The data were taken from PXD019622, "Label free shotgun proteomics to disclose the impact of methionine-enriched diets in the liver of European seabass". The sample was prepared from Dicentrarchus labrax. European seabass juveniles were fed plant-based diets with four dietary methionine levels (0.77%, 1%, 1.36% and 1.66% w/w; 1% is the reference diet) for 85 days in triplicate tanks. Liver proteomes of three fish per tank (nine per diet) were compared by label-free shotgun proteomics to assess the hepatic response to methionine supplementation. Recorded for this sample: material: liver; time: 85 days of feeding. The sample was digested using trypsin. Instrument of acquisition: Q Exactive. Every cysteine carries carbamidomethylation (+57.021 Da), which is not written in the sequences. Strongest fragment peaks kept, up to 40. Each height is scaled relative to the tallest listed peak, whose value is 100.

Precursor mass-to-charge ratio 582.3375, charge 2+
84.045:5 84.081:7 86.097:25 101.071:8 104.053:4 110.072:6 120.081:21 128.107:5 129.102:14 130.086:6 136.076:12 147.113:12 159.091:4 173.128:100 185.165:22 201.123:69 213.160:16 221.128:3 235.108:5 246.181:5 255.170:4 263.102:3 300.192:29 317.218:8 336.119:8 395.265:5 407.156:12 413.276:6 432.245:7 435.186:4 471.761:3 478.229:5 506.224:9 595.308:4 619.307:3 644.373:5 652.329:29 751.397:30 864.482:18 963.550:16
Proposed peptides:
* TVVLVGYDAVK: 0.99
Formula: C54H90N12O16
Calculated mass: 1162.6598 Da
Precursor error: +0.6 ppm
Protein match: Cytochrome P450 2G1 (LOC127363091, A0A8C4ENN1)
Protein positions: 73-83
Protein's organism: Dicentrarchus labrax
Measured neutral mass: 1162.660 Da
Peak identities: 147.113 [y1 +K]; 246.181 [y2 +V]; 317.218 [y3 +A]; 432.245 [y4 +D]; 595.308 [y5 +Y]; 652.329 [y6 +G]; 751.397 [y7 +V]; 864.482 [y8 +L]; 963.550 [y9 +V]; 201.123 [b2 +TV]; 300.192 [b3 +V]; 413.276 [b4 +L]; 129.102 [y1-H2O]; 130.086 [y1-NH3]; 395.265 [b4-H2O]; 173.128 [a2]; 185.165 [int(VL-CO)]; 213.160 [int(VL)]; 336.119 [int(GYD)]; 407.156 [int(GYDA)]; 435.186 [int(VGYD)]; 84.081 [K-NH3 immonium]; 86.097 [L/I immonium]; 136.076 [Y immonium]